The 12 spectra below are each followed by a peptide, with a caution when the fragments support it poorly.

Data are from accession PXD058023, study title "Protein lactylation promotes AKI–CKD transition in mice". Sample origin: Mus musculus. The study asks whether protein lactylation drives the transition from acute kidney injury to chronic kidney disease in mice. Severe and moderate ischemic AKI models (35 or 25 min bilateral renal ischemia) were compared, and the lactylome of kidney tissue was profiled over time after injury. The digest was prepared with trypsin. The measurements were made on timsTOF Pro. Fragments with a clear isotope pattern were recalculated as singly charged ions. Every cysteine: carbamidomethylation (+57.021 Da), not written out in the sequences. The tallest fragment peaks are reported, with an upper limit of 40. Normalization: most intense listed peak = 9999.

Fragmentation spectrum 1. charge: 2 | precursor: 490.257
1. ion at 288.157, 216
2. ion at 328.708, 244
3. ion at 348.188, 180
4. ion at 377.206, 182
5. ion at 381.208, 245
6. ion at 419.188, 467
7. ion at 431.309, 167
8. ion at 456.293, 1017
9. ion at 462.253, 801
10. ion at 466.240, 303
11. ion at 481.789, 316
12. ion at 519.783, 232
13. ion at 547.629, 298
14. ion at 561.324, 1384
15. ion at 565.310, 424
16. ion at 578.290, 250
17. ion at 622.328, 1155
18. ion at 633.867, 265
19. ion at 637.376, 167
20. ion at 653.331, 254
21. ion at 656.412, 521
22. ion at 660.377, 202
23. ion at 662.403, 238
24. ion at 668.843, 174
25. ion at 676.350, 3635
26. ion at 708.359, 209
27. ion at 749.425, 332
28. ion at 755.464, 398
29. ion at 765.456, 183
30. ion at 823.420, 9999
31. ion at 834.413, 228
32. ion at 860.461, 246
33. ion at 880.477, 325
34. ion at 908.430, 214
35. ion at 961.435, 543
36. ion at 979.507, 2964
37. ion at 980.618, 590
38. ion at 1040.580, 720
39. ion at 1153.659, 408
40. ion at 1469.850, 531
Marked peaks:
462.253,y_3
561.324,y_4
676.350,y_5
823.420,y_6
419.188,b_4
979.507,parent
Peptide matches:
#1 GVFDVDK[Lactyl]K	weak
#2 GVFDVDKK[Lactyl]	very weak
Observed mass: 978.499 Da

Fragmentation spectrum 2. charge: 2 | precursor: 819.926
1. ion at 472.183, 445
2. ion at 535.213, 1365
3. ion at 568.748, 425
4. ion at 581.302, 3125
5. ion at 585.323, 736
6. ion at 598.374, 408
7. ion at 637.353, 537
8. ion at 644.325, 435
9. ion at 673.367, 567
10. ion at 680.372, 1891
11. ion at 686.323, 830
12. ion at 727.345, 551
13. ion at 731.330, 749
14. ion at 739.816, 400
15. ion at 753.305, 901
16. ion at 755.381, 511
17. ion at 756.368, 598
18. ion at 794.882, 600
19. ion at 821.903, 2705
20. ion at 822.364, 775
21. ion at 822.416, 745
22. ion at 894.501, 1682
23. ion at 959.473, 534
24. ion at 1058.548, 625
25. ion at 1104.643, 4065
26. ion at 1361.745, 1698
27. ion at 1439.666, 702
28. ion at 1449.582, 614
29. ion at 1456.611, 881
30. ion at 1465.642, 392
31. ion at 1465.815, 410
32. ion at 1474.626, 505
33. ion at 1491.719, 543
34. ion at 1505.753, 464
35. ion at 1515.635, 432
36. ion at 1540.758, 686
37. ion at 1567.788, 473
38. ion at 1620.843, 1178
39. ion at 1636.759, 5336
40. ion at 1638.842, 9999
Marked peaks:
581.302,y_5
680.372,y_6
894.501,y_7
1104.643,y_9
535.213,b_5
959.473,b_8
1058.548,b_9
727.345,b_7-H2O
1638.842,parent
Peptide matches:
#1 EFSGNPIK[hydroxyisobutyryl]VSFATR	weak
Observed mass: 1637.837 Da

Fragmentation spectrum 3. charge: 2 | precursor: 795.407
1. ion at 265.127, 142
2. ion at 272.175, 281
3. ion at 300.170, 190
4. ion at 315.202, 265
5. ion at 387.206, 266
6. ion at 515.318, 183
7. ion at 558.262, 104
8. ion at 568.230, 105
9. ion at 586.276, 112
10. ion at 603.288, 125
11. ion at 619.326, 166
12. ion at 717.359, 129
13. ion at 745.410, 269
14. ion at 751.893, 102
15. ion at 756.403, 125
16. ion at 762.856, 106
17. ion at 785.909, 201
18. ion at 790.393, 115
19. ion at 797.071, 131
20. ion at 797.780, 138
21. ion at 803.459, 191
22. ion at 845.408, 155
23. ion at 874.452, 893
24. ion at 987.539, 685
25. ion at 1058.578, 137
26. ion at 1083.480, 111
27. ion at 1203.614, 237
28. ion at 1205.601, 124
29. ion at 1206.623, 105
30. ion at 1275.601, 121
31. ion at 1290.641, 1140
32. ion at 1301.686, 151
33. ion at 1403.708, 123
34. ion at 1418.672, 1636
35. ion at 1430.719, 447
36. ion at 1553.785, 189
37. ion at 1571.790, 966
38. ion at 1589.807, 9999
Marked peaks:
315.202,y_3
515.318,y_4
745.410,y_6
874.452,y_7
987.539,y_8
1203.614,y_10
1290.641,y_11
1403.708,y_12
300.170,b_2
387.206,b_3
603.288,b_5
845.408,b_7
1275.601,b_10
272.175,a_2
1589.807,parent
Peptide matches:
#1 WLSSEIEETK[Lactyl]PAK	moderate
Observed mass: 1588.799 Da

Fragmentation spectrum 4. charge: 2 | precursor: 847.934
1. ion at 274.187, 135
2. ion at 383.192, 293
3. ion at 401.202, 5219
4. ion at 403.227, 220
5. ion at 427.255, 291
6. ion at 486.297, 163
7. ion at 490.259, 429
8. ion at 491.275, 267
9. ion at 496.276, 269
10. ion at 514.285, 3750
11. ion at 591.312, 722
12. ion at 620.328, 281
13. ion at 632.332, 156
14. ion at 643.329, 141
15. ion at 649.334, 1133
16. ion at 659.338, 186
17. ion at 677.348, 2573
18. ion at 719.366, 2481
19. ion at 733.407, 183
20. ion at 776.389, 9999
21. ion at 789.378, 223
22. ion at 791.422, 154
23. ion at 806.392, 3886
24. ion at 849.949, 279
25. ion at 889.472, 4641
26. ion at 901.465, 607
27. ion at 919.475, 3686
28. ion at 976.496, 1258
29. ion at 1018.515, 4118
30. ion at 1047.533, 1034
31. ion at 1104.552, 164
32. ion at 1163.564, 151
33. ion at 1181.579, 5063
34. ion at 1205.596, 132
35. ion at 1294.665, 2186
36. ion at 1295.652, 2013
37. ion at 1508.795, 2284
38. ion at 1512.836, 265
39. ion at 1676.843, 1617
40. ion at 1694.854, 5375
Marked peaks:
274.187,y_2
403.227,y_3
490.259,y_4
591.312,y_5
719.366,y_7
776.389,y_8
889.472,y_9
1018.515,y_10
1181.579,y_11
1294.665,y_12
1508.795,y_13
401.202,b_3
514.285,b_4
677.348,b_5
806.392,b_6
919.475,b_7
976.496,b_8
1047.533,b_9
1104.552,b_10
1205.596,b_11
1163.564,y_11-H2O
383.192,b_3-H2O
496.276,b_4-H2O
659.338,b_5-H2O
901.465,b_7-H2O
1694.854,parent
620.328,internal-K[hydroxyisobutyryl]LYE
Peptide matches:
#1 DAK[hydroxyisobutyryl]LYEIGAGTSEVR	strong
Modifications: hydroxyisobutyrylation on K3 | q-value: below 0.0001 | Observed mass: 1693.853 Da

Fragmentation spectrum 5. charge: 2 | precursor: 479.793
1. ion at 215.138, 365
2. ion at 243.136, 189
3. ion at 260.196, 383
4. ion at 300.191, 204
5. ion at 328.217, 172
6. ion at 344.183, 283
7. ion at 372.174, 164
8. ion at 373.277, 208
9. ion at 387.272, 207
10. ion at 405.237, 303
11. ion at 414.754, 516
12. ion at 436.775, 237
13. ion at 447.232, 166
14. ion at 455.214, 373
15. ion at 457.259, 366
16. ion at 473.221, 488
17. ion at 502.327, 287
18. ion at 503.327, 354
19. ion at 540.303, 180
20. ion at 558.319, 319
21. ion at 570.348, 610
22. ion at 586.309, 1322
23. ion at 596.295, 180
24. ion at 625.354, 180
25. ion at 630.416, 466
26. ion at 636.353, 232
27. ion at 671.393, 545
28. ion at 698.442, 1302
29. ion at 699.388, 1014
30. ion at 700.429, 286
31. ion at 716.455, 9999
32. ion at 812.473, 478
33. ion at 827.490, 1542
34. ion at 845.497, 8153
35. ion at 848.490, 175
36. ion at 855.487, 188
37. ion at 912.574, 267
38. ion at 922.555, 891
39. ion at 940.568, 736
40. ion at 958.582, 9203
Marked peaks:
260.196,y_2
373.277,y_3
502.327,y_4
716.455,y_5
845.497,y_6
243.136,b_2
457.259,b_3
586.309,b_4
699.388,b_5
812.473,b_6
698.442,y_5-H2O
827.490,y_6-H2O
215.138,a_2
671.393,a_5
958.582,parent
344.183,internal-EK[hydroxyisobutyryl]
455.214,internal-EK[hydroxyisobutyryl]E-H2O
473.221,internal-EK[hydroxyisobutyryl]E
570.348,internal-K[hydroxyisobutyryl]ELL
Peptide matches:
#1 LEK[hydroxyisobutyryl]ELLK	moderate
Observed mass: 957.571 Da

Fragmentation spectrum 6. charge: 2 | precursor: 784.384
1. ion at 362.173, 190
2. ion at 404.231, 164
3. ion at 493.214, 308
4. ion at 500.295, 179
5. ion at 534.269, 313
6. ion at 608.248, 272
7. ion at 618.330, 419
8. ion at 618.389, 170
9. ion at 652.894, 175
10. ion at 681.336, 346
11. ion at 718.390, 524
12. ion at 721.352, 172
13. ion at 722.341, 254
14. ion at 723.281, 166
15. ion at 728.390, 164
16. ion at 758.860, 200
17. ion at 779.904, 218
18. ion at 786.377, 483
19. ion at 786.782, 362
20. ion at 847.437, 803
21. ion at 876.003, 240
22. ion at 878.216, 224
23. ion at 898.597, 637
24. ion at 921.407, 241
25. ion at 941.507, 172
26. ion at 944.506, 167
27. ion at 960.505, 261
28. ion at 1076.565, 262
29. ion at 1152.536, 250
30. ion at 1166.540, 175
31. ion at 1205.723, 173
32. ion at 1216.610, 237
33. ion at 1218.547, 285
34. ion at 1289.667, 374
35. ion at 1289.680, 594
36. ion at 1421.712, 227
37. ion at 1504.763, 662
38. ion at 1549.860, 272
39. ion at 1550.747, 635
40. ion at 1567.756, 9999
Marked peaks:
534.269,y_4
718.390,y_6
847.437,y_7
960.505,y_8
1289.680,y_10
493.214,b_3
608.248,b_4
921.407,b_7
1567.756,parent
Peptide matches:
#1 M[Oxidation]MK[hydroxyisobutyryl]DLEALMLDR	weak
#2 MM[Oxidation]K[hydroxyisobutyryl]DLEALMLDR	weak
Observed mass: 1566.753 Da

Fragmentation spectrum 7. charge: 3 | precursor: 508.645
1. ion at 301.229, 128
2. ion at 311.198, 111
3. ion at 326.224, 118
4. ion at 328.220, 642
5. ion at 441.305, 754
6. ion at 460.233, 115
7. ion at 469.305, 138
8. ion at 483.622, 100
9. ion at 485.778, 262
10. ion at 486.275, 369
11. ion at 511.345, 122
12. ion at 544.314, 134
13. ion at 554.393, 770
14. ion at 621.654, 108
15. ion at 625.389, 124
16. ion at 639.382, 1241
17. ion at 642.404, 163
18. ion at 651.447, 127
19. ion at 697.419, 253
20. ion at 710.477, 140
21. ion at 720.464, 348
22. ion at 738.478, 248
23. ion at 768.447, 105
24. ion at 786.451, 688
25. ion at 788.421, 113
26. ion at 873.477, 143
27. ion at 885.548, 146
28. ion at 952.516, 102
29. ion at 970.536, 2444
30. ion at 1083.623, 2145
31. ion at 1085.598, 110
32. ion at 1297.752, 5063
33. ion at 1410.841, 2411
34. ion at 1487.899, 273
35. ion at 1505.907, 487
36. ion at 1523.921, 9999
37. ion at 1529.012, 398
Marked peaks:
639.382,y_5
786.451,y_6
873.477,y_7
970.536,y_8
485.778,y_8++
1083.623,y_9
1297.752,y_10
1410.841,y_11
441.305,b_3
554.393,b_4
651.447,b_5
326.224,b_5++
738.478,b_6
885.548,b_7
768.447,y_6-H2O
952.516,y_8-H2O
720.464,b_6-H2O
710.477,a_6
1523.921,parent
Peptide matches:
#1 ILK[hydroxyisobutyryl]LPSFELLHK	weak
Observed mass: 1522.913 Da

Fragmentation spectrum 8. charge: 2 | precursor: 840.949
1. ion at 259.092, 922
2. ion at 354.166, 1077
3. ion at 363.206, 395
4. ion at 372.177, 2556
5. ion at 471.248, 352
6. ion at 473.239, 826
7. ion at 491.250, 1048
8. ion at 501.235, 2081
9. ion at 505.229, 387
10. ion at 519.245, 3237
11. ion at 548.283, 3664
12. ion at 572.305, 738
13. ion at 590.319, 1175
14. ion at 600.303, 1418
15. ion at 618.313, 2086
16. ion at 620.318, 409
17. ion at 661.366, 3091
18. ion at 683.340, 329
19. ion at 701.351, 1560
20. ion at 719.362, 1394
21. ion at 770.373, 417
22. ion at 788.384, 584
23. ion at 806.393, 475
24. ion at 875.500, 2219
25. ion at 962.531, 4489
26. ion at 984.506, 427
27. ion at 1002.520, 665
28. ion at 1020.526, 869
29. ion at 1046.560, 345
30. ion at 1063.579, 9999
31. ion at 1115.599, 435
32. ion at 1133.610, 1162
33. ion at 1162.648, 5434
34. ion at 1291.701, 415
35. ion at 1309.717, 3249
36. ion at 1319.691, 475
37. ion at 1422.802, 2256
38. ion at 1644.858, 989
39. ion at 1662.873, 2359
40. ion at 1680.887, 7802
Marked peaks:
548.283,y_4
661.366,y_5
875.500,y_6
962.531,y_7
1063.579,y_8
1162.648,y_9
1309.717,y_10
1422.802,y_11
259.092,b_2
372.177,b_3
519.245,b_4
618.313,b_5
719.362,b_6
806.393,b_7
1020.526,b_8
1133.610,b_9
1319.691,b_10
1046.560,y_8-NH3
1291.701,y_10-H2O
354.166,b_3-H2O
501.235,b_4-H2O
600.303,b_5-H2O
701.351,b_6-H2O
788.384,b_7-H2O
1002.520,b_8-H2O
1115.599,b_9-H2O
491.250,a_4
590.319,a_5
1680.887,parent
Peptide matches:
#1 EELFVTSK[hydroxyisobutyryl]LWNTK	strong
Modifications: hydroxyisobutyrylation on K8 | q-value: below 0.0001 | Observed mass: 1679.883 Da

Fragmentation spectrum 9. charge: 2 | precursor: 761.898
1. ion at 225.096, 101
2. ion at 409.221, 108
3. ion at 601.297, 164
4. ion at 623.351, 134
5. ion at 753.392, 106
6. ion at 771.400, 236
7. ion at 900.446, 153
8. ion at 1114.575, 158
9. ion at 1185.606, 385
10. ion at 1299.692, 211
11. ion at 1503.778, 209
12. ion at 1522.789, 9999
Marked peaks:
601.297,y_4
771.400,y_6
900.446,y_7
1114.575,y_8
1185.606,y_9
225.096,b_2
409.221,b_4
623.351,b_5
753.392,parent-NH3++
1522.789,parent
Peptide matches:
#1 SHLAK[hydroxyisobutyryl]EGLYQYK	weak
Observed mass: 1521.781 Da

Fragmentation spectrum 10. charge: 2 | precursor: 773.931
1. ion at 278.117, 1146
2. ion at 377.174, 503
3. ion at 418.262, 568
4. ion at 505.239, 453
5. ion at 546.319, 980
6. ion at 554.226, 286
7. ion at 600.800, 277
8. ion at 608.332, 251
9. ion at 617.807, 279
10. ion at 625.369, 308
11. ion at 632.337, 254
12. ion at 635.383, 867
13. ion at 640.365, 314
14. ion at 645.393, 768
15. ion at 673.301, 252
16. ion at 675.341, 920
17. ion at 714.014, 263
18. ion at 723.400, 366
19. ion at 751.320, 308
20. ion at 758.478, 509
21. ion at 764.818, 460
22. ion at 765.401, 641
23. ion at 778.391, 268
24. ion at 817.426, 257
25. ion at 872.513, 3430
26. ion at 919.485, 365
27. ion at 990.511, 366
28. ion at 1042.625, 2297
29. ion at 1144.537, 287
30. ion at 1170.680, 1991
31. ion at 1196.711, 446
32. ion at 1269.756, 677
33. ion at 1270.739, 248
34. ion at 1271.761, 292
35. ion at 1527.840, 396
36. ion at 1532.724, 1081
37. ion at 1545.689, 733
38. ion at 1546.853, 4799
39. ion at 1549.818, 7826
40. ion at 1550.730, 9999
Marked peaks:
418.262,y_3
546.319,y_4
645.393,y_5
758.478,y_6
872.513,y_7
1042.625,y_9
1170.680,y_10
1269.756,y_11
635.383,y_11++
278.117,b_2
505.239,b_4
675.341,b_6
1546.853,parent
Peptide matches:
#1 NYVQGINLVQAK[Lactyl]K	moderate
#2 NYVQGINLVQAKK[Lactyl]	very weak
Observed mass: 1545.847 Da

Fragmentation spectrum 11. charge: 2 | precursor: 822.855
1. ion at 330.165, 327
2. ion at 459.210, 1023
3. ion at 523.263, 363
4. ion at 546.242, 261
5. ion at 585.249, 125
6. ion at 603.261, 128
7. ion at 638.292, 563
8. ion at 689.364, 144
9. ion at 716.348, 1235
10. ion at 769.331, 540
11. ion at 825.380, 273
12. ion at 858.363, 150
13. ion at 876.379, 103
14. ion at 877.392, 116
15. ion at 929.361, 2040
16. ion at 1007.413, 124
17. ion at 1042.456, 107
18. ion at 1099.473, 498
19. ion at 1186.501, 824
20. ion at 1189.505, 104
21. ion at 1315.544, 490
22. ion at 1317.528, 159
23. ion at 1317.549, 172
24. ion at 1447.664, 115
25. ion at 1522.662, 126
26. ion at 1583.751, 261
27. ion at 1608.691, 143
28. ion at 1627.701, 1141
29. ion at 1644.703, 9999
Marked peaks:
523.263,y_5
638.292,y_6
769.331,y_7
929.361,y_8
1042.456,y_9
1099.473,y_10
1186.501,y_11
1315.544,y_12
330.165,b_2
459.210,b_3
546.242,b_4
603.261,b_5
716.348,b_6
876.379,b_7
1007.413,b_8
585.249,b_5-H2O
858.363,b_7-H2O
1644.703,parent
Peptide matches:
#1 DK[hydroxyisobutyryl]ESGICMDSGGFR	strong
Modifications: hydroxyisobutyrylation on K2 | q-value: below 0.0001 | Observed mass: 1643.695 Da

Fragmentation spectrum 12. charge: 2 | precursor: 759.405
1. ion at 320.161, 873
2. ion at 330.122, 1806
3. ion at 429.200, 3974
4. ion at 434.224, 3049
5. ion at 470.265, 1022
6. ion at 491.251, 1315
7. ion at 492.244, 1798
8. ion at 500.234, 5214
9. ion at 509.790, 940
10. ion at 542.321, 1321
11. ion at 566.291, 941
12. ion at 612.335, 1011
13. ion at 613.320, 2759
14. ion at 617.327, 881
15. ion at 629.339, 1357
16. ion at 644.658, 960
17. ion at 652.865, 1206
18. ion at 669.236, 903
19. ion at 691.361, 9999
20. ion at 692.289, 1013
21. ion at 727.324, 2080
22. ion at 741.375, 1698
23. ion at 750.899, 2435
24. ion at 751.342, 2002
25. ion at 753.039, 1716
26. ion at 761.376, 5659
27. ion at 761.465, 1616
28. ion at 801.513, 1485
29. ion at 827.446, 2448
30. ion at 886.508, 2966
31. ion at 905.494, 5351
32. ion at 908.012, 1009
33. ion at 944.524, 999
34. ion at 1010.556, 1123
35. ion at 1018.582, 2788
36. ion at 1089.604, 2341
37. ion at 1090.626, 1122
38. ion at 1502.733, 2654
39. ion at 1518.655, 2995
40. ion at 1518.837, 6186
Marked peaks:
434.224,y_4
491.251,y_5
691.361,y_7
905.494,y_8
1018.582,y_9
509.790,y_9++
1089.604,y_10
429.200,b_4
500.234,b_5
613.320,b_6
827.446,b_7
1010.556,b_9-NH3
750.899,parent-NH3++
Peptide matches:
#1 DVDVALK[hydroxyisobutyryl]SIGEASK	weak
Observed mass: 1516.795 Da